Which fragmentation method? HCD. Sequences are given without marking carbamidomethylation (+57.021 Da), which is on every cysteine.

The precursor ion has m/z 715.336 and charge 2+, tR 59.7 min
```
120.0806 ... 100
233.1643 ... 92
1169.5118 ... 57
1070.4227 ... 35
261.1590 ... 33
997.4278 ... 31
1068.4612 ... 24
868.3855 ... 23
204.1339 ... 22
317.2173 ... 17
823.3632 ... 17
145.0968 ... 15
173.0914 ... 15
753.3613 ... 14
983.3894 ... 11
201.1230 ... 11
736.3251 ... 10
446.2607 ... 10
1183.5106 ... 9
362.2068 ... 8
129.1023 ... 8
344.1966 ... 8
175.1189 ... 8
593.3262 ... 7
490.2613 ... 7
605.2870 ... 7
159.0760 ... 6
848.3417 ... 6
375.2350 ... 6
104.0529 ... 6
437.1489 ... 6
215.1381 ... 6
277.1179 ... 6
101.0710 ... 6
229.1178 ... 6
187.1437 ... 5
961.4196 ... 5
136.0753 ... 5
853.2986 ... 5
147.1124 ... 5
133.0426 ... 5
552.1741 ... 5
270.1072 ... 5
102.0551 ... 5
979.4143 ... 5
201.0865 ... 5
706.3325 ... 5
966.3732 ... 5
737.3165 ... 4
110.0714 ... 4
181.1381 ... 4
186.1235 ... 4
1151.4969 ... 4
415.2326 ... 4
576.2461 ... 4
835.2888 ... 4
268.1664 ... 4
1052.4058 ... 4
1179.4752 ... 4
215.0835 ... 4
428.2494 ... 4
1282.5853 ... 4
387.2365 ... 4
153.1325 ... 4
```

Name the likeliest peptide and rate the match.
* FLTAEDCFELGK: 99%

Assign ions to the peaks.
- 147.11: y1
- 204.13: y2
- 317.22: y3
- 446.26: y4
- 593.33: y5
- 753.36: y6
- 868.39: y7
- 997.43: y8
- 1068.46: y9
- 1169.51: y10
- 1282.59: y11
- 261.16: b2
- 362.21: b3
- 129.10: y1-H2O
- 186.12: y2-H2O
- 428.25: y4-H2O
- 736.33: y6-NH3
- 979.41: y8-H2O
- 1151.50: y10-H2O
- 344.20: b3-H2O
- 415.23: b4-H2O
- 233.16: a2
- 706.33: precursor-H2O^2
- 145.10: internal TA-CO
- 173.09: internal TA
- 187.14: internal LT-CO
- 201.09: internal AE
- 215.14: internal LT
- 277.12: internal FE
- 437.15: internal CFE
- 552.17: internal EDCF
- 102.06: imm(E)
- 120.08: imm(F)
- 133.04: imm(C(cam))

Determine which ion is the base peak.
The identity of the m/z 120.0806 peak is imm(F): the immonium ion of phenylalanine.

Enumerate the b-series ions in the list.
b2 and b3.

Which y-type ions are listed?
y1, y2, y3, y4, y5, y6, y7, y8, y9, y10 and y11.